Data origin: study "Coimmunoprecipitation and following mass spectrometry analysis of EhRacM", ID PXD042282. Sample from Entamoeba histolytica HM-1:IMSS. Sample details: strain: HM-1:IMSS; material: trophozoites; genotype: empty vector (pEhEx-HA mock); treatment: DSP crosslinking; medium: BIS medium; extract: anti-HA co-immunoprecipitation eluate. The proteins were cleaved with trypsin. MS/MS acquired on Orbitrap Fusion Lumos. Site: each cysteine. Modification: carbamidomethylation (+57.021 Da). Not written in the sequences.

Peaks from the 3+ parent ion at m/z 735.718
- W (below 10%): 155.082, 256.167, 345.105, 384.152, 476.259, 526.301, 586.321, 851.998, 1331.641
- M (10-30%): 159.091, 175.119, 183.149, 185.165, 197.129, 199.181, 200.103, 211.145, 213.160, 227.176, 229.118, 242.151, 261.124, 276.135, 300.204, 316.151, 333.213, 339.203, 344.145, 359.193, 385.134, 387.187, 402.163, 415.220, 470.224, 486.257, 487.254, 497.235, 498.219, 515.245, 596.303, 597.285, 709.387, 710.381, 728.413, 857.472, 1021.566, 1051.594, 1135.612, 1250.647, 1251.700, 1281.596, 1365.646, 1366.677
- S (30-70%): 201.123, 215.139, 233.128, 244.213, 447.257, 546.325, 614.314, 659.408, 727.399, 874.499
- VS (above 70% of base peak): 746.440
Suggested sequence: QASDIVILDDNFQSIVNSVK (99%)
PTMs: none; Chemical formula: C96H157N25O34; Calculated monoisotopic mass: 2204.1325 Da; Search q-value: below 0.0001
What each peak is: 746.44 is y7 | 874.50 is y8 | 546.33 is y5 | 614.31 is b6 | 447.26 is y4 | 201.12 is SI internal | 659.41 is y6 | 727.40 is b7 | 515.25 is b5 | 596.30 is b6-H2O | 857.47 is y8-NH3 | 385.13 is b4-NH3 | 498.22 is b5-NH3 | 229.12 is DI internal | 1021.57 is y9 | 199.18 is IL-CO internal | 709.39 is b7-H2O | 597.29 is b6-NH3 | 497.24 is b5-H2O | 213.16 is IV internal | 185.17 is IV-CO internal | 387.19 is ASDI internal | 333.21 is y3 | 402.16 is b4 | 276.14 is FQ internal | 316.15 is SDI internal | 1135.61 is y10 | 1250.65 is y11 | 227.18 is IL internal | 487.25 is a5 | 200.10 is b2 | 344.15 is LDD internal | 415.22 is SDIV internal | 586.32 is a6 | 384.15 is b4-H2O | 345.11 is DDN internal | 1331.64 is b12